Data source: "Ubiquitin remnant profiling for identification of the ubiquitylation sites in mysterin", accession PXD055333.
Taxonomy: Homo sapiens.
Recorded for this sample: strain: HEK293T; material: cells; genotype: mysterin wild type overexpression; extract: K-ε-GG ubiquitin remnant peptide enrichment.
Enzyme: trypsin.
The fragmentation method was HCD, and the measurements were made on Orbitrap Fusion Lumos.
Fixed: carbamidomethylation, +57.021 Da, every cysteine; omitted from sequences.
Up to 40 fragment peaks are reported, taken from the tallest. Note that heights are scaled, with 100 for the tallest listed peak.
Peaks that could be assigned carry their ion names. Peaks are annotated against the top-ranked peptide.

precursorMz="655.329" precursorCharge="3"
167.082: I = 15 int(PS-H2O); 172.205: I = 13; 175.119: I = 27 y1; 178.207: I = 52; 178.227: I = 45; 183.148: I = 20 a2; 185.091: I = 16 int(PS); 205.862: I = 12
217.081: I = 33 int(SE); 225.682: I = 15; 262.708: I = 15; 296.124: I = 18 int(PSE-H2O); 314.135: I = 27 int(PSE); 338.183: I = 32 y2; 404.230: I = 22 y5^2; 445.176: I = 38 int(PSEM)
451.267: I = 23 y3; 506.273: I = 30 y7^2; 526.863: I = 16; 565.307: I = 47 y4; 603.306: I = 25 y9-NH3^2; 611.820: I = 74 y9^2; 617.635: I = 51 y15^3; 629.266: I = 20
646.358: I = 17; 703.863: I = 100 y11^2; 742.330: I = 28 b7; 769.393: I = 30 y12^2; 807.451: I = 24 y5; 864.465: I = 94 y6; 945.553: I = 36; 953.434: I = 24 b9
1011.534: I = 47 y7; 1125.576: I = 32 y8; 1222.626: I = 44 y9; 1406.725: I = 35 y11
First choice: IPSEMPSPNFGK[+114.0429]NIYR
Confidence: 99%
Close rivals: none
Mods: a diglycine remnant of ubiquitin on K12
Calculated mass: 1962.9622 Da
Share of listed intensity explained: 80%
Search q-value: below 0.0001
Organism: Homo sapiens
Neutral mass: 1962.965 Da